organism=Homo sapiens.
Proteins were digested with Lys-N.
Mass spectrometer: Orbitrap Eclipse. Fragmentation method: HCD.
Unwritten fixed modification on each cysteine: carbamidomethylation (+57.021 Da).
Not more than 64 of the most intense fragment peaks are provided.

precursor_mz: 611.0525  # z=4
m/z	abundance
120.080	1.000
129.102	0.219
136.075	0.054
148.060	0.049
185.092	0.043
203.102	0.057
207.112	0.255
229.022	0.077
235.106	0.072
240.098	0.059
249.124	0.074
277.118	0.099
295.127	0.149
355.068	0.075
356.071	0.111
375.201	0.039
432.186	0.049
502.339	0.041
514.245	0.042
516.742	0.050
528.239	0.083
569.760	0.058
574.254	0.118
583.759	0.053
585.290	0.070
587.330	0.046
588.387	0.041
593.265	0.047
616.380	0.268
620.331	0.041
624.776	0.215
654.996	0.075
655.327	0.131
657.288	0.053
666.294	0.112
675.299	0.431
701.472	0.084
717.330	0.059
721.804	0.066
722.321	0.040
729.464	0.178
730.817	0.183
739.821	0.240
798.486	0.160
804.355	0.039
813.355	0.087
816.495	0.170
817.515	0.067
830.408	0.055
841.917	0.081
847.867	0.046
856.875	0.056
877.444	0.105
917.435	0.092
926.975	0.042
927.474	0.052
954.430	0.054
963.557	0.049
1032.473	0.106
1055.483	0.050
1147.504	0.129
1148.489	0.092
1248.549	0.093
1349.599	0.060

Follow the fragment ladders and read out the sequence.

Neutral precursor mass: 2440.181 Da, from m/z 611.0525 at charge 4+.

Reading the y ions from the C-terminus, with water plus a proton (19.018) as the start:
y1 148.060: +129.042 = E
y2 295.127: +147.067 = F
y3 432.186: +137.059 = H
y5 717.330: +285.144 = a gap that fits E + R, or V + W (order open)
y6 830.408: +113.078 = L/I
y7 917.435: +87.027 = S
y8 1032.473: +115.038 = D
y9 1147.504: +115.031 = D
y10 1248.549: +101.045 = T
y11 1349.599: +101.050 = T
MH+ exceeds the last y ion by 1091.59, corresponding to a stretch of undetermined residues

b fragments, read from the N-terminus, starting with one proton (1.007):
b? 502.339: +501.332 = a stretch of undetermined residues
b? 616.380: +114.041 = a mass that would fit N, or G + G
b? 729.464: +113.084 = L/I
b? 816.495: +87.031 = S
b? 963.557: +147.062 = F

Between the cleavages of b 963.557 and y 1349.599, by the precursor mass: 129.04 = E

Partial sequence: <gap 501.332><gap 114.041>LSFETTDDSL<gap 285.144>HFE. Any L could be I.

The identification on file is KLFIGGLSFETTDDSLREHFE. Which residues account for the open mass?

501.332 = KLFI (calculated 501.332)
114.041 = GG (calculated 114.043)
285.144 = RE (calculated 285.144)
Its calculated mass is 2440.191 Da, and the precursor gives 2440.181.

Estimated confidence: secure, 99%
Explained peaks: immonium F (120.080); y(1) (148.060); int. TT-H2O (185.092); int. TT (203.102); int. SF-CO (207.112); int. SF (235.106); y(2)-H2O (277.118); y(2) (295.127); int. FIGG (375.201); y(3) (432.186); b(4) (502.339); y(8)++ (516.742); y(9)++ (574.254); a(6) (588.387); b(6) (616.380); y(10)++ (624.776); y(11)-H2O++ (666.294); y(11)++ (675.299); a(7) (701.472); y(5) (717.330); b(7) (729.464); y(12)-H2O++ (730.817); y(12)++ (739.821); b(8)-H2O (798.486); y(13)-H2O++ (804.355); y(13)++ (813.355); b(8) (816.495); y(6) (830.408); y(14)-H2O++ (847.867); y(14)++ (856.875); y(7) (917.435); b(9) (963.557); y(8) (1032.473); y(9) (1147.504); y(10) (1248.549); y(11) (1349.599)